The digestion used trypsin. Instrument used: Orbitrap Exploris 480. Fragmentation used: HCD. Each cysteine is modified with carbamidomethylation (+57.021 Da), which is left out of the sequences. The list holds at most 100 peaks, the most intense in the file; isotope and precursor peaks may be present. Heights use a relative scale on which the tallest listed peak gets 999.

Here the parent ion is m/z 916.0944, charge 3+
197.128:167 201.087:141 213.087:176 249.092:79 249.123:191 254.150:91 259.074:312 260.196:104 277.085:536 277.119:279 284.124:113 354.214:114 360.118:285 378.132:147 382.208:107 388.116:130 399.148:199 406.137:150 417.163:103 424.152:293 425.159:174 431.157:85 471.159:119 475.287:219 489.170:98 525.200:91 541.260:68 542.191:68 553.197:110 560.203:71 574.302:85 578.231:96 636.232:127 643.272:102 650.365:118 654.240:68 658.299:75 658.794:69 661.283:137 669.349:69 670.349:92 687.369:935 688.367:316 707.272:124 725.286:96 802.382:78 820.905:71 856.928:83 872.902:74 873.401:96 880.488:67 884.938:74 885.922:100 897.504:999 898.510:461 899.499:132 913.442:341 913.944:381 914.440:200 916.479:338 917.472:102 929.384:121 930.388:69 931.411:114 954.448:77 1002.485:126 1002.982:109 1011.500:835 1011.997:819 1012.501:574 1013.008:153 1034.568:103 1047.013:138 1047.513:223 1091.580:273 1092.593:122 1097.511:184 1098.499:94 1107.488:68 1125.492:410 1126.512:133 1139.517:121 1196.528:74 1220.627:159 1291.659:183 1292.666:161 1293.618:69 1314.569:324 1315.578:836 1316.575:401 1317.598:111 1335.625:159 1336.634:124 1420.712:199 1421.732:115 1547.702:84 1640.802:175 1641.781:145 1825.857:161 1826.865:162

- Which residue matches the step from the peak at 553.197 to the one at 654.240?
  Between the peaks lies a gap of 101.043, matching threonine (T), for which the residue mass is 101.048.

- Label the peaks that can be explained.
  197.13 (int(PV)), 201.09 (int(EA)), 213.09 (int(PD)), 249.09 (int(EM(ox)-CO)), 249.12 (a2), 254.15 (int(PVG)), 259.07 (int(EM(ox)-H2O)), 260.20 (y2), 277.09 (int(EM(ox))), 277.12 (b2), 378.13 (int(M(ox)ET)), 382.21 (int(PVGGA)), 406.14 (b3-H2O), 424.15 (b3), 425.16 (b3 13C), 475.29 (y4), 525.20 (a4), 541.26 (int(PDNTL)), 553.20 (b4), 636.23 (b5-H2O), 654.24 (b5), 661.28 (b6-CH4SO), 669.35 (y6-H2O), 670.35 (y6-NH3), 687.37 (y6), 688.37 (y6 13C), 707.27 (b6-H2O), 725.29 (b6), 820.91 (y15^2), 880.49 (y8-NH3), 884.94 (y17^2), 897.50 (y8), 898.51 (y8 13C), 913.44 (y18^2), 913.94 (y18^2 13C), 914.44 (y18^2 13C2), 954.45 (y19-NH3^2), 1002.49 (y20-H2O^2), 1002.98 (y20-H2O^2 13C), 1011.50 (y20^2), 1012.00 (y20^2 13C), 1012.50 (y20^2 13C2), 1013.01 (y20^2 13C3), 1034.57 (y9), 1047.01 (y21^2), 1047.51 (y21^2 13C), 1091.58 (y10), 1092.59 (y10 13C), 1220.63 (y11), 1291.66 (y12), 1292.67 (y12 13C), 1420.71 (y13), 1640.80 (y15), 1825.86 (y18), 1826.87 (y18 13C)

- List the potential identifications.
  FEM(ox)ETAPVGGAGYEAEGHPLPDNTLK (99%)

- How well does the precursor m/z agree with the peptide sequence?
  The deviation from the calculated m/z of 916.0937 is +0.8 ppm.

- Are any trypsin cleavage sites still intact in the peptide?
  Zero.